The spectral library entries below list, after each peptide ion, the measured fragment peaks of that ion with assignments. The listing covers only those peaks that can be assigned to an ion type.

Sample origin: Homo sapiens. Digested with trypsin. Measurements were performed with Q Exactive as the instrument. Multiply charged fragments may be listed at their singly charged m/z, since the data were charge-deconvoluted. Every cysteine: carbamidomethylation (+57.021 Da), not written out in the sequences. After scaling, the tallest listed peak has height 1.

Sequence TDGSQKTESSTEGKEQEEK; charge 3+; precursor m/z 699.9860
101.07 (0.237) "Imm-Q"
102.06 (0.223) "Imm-E"
129.10 (0.999) "y1-H2O"
130.09 (0.370) "y1-NH3"
147.11 (0.463) "y1"
186.12 (0.210) "int GK"
189.09 (0.354) "a2"
217.08 (0.606) "b2"
231.10 (0.159) "int TE"
258.15 (0.483) "y2-H2O"
274.10 (0.161) "b3"
276.16 (0.503) "y2"
533.26 (0.157) "y4"
644.29 (0.150) "y5-H2O"
662.30 (0.363) "y5"
718.33 (0.143) "b7"
829.37 (0.166) "b8-H2O"
847.42 (0.288) "y7"
941.43 (0.164) "y17^2+"
976.45 (0.262) "y8"
1481.65 (0.436) "y13"
1609.75 (0.405) "y14"
1864.84 (0.158) "y17-NH3"
1881.87 (0.556) "y17"
2097.94 (1.000) "precursor"
Estimated confidence: confident, 99%